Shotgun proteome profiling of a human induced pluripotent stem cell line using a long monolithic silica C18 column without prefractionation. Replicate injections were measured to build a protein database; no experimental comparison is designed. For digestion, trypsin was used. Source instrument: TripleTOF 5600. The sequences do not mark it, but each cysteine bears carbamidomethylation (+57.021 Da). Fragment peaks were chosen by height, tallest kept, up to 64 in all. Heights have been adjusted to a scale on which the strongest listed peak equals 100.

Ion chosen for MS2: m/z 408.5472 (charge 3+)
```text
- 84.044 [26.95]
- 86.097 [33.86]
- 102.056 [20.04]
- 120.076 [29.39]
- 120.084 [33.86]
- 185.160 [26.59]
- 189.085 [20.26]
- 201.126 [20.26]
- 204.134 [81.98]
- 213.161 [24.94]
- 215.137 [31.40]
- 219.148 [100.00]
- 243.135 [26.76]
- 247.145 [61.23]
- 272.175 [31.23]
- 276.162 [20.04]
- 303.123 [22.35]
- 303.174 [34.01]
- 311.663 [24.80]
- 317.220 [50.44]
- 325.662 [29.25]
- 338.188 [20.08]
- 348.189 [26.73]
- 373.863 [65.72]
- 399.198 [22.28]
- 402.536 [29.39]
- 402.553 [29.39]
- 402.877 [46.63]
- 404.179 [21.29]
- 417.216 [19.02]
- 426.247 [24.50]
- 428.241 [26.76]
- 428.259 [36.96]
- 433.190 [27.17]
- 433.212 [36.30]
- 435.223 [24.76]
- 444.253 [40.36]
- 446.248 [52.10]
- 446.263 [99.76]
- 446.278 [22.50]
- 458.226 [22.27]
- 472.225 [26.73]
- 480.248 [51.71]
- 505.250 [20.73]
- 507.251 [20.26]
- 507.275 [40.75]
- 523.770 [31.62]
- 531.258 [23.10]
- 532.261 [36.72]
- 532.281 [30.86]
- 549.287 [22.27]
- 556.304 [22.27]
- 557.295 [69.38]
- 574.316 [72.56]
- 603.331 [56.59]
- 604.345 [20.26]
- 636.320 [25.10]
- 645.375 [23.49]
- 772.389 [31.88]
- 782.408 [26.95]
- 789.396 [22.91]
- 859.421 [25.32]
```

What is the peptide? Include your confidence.
FVTSNTQELGK
How sure: 99%

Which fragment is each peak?
imm. E-H2O at 84.044; imm. L/I at 86.097; imm. E at 102.056; y2 at 204.134; EL-CO internal at 215.137; a2 at 219.148; EL internal at 243.135; b2 at 247.145; y3 at 317.220; y6^2+ at 338.188; b3 at 348.189; p-H2O^3+ at 402.536; p-NH3^3+ at 402.877; TSNT internal at 404.179; b4-H2O at 417.216; y4-H2O at 428.259; b4 at 435.223; y4 at 446.263; y9-H2O^2+ at 480.248; b5-H2O at 531.258; y5-H2O at 556.304; y5-NH3 at 557.295; y5 at 574.316; y7-NH3 at 772.389; y7 at 789.396; y8-NH3 at 859.421

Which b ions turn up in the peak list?
b2, b3 and b4.

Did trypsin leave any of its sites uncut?
No missed sites.

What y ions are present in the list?
y2, y3, y4, y5, y6 and y7.

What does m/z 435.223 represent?
m/z 435.223 is b4: the first 4 residues (FVTS), charge 1+.